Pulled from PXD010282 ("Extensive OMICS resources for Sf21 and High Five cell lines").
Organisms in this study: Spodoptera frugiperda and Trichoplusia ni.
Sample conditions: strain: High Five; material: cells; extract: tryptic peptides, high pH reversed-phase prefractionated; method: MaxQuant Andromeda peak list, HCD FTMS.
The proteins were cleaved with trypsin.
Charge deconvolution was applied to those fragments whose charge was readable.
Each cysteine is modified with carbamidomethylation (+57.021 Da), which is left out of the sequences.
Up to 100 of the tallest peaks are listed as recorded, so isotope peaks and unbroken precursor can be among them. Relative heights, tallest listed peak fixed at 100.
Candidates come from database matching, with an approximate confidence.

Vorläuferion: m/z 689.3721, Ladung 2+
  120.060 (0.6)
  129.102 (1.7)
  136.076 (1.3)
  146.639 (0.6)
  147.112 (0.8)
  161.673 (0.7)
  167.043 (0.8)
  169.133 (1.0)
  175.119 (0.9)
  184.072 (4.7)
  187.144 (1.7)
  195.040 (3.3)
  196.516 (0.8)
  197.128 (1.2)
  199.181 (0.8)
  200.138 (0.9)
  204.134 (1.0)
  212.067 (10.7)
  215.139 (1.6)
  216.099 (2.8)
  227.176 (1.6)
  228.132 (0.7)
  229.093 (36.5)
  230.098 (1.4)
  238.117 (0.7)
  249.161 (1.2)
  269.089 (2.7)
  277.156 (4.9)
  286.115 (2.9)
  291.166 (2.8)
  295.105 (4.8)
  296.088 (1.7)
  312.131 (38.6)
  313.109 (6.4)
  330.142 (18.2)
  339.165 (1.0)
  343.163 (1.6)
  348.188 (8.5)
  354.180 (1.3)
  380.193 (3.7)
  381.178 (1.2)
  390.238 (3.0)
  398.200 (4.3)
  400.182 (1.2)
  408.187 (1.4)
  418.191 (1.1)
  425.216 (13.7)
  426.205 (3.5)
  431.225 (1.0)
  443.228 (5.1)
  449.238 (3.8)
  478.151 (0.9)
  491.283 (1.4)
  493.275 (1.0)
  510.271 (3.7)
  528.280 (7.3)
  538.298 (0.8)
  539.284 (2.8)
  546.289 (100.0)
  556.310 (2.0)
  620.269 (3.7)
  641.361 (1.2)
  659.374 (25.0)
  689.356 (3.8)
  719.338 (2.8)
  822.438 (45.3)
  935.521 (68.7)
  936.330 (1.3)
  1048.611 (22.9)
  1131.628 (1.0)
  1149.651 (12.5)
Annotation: y6 (546.29), y9 (935.52), y8 (822.44), b3-H2O (312.13), b2 (229.09), y7 (659.37), y10 (1048.61), b3 (330.14), b4-H2O (425.22), y11 (1149.65), b2-NH3 (212.07), y4 (348.19), y6-H2O (528.28), b4 (443.23), internal IY (277.16), y5 (449.24), internal IIY (390.24), b5-NH3 (539.28), internal NT (216.10), y3 (291.17), b5 (556.31), y1-H2O (129.10), internal TI-CO (187.14), internal PTGS (343.16), internal TI (215.14), internal II (227.18), b2 iso1 (230.10), immonium Y (136.08), internal TI-H2O (197.13), internal PTGSG (400.18), internal IY-CO (249.16), y7-H2O (641.36), y2 (204.13), y5-H2O (431.23), b5-H2O (538.30), y1 (147.11), internal II-CO (199.18)
Hits: {"NNTIIYLPTGSGK": "99%"}
PTMs: none
Monoisotopic mass: 1376.7300 Da
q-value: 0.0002
Organism: Trichoplusia ni